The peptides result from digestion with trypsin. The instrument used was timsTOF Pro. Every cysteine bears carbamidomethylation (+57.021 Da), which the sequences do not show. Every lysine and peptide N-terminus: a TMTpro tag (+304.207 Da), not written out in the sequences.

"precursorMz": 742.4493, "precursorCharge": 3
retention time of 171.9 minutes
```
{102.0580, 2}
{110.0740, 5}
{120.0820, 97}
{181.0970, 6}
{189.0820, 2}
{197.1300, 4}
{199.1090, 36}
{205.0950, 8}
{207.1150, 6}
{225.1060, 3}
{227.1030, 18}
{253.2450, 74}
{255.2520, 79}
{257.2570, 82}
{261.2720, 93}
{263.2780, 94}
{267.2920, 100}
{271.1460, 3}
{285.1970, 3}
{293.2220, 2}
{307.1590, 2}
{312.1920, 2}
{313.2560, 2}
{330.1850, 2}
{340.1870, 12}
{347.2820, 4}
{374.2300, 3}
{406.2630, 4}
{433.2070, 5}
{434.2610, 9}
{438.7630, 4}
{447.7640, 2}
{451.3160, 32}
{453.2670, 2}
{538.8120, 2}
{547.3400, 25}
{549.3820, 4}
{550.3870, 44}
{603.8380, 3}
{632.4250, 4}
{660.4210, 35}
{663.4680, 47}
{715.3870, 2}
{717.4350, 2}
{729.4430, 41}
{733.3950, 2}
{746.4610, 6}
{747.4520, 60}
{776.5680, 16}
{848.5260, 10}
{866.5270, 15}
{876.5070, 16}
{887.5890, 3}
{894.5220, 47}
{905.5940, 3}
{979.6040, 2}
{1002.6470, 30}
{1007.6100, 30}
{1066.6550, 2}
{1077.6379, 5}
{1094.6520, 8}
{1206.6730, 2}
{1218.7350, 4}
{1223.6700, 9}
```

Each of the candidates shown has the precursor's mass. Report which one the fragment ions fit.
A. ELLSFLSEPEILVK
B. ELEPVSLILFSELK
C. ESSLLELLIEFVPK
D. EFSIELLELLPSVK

A fits best.

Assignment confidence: confident, 99%
Explained peaks:
imm F	120.0820
internal EP-CO	199.1090
internal EP	227.1030
internal PEI	340.1870
a1	406.2630
b1	434.2610
y1	451.3160
internal PEIL	453.2670
b2	547.3400
y2	550.3870
a3	632.4250
b3	660.4210
y3	663.4680
b4-H2O	729.4430
b4	747.4520
y4	776.5680
a5	866.5270
b5-H2O	876.5070
y5-H2O	887.5890
b5	894.5220
y5	905.5940
a6	979.6040
y6	1002.6470
b6	1007.6100
b7	1094.6520
y8	1218.7350
b8	1223.6700